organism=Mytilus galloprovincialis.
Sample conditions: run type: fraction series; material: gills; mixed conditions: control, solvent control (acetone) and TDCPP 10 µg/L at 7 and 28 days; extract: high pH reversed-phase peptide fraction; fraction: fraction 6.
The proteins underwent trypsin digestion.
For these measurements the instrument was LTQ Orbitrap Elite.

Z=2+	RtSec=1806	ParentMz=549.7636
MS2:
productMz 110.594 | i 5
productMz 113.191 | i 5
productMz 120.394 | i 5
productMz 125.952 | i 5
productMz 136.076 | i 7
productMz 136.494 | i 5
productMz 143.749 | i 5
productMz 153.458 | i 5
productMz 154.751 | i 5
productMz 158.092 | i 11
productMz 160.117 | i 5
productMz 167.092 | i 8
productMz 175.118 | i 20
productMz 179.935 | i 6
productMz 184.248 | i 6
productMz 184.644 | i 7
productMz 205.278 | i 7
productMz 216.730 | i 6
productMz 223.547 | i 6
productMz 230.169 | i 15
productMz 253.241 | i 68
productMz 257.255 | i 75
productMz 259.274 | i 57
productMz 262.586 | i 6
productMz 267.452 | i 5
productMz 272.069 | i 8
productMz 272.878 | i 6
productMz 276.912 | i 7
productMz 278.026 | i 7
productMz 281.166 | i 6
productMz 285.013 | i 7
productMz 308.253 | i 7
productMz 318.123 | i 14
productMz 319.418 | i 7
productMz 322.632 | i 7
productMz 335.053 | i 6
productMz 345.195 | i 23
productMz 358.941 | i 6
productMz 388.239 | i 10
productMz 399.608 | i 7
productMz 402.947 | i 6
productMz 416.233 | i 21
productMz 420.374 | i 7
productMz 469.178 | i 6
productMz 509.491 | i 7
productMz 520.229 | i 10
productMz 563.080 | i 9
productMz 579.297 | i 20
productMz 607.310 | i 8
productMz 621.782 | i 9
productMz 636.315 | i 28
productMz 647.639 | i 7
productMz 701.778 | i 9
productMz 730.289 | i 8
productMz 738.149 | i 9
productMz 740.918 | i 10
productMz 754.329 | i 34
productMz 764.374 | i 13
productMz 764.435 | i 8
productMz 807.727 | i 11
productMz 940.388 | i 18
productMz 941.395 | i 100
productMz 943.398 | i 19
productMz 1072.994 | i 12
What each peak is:
m/z 136.076: immonium Y
m/z 158.092: y1-NH3
m/z 175.118: y1
m/z 230.169: tag ion
m/z 318.123: y2-NH3
m/z 345.195: b1
m/z 388.239: a2
m/z 416.233: b2
m/z 520.229: y4
m/z 579.297: b3
m/z 636.315: b4
m/z 754.329: y6
m/z 764.374: b5
Sequence: (+229.16)-DAYGQC(+57.02)R
P(correct): 0.99
Modified residues: a TMT 6/10/11-plex tag on the N-terminus and carbamidomethylation on C6; Elemental formula: C42[13C]4H72N13[15N]O15S; Cleavages seen: 6 of 6; Protein's organism: Mytilus galloprovincialis; Neutral mass: 1097.513 Da